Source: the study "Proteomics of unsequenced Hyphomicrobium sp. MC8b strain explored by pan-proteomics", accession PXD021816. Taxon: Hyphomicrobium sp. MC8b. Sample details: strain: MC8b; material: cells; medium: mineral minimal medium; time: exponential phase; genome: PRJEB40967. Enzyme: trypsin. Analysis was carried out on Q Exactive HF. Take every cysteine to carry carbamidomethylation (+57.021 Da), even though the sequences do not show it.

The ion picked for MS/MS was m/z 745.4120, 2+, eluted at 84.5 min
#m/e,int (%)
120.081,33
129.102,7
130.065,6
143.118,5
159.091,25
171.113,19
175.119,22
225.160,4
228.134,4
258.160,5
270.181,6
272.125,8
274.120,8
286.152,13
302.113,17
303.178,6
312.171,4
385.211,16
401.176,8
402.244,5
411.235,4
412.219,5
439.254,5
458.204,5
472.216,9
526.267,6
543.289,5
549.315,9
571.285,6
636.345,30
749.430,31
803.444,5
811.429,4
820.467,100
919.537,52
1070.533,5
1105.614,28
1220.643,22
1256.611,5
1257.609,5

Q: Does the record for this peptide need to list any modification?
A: No modifications to list.

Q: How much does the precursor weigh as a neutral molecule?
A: In daltons, 1488.809, from (m/z − 1.00728) × 2.

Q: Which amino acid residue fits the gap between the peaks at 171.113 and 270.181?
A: Gap 99.068: valine (V), residue mass 99.068.

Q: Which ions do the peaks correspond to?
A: y1+ +R at 175.119, y2+ +Q at 303.178, y3+ +V at 402.244, y4+ +F at 549.315, y5+ +S at 636.345, y6+ +L at 749.430, y7+ +A at 820.467, y8+ +V at 919.537, y9+ +W at 1105.614, y10+ +D at 1220.643, b2+ +LG at 171.113, b3+ +V at 270.181, b4+ +D at 385.211, b5+ +W at 571.285, y2-NH3+ at 286.152, y7-NH3+ at 803.444, a2+ at 143.118, a5+ at 543.289, int VQ at 228.134, int GVD at 272.125, int DW-CO at 274.120, int DW at 302.113, int GVDW at 458.204, int DWVA at 472.216, immonium F at 120.081, immonium W at 159.091

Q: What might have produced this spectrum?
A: LGVDWVALSFVQR
Est. probability: 99%

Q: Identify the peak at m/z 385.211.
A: m/z 385.211 represents b4+, namely the first 4 residues (LGVD), charge 1+.

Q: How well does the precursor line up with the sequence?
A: That is an error of +0.4 ppm, since the calculated m/z is 745.4117.

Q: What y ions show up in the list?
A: y1, y2, y3, y4, y5, y6, y7, y8, y9 and y10.

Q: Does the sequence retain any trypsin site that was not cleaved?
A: No, none.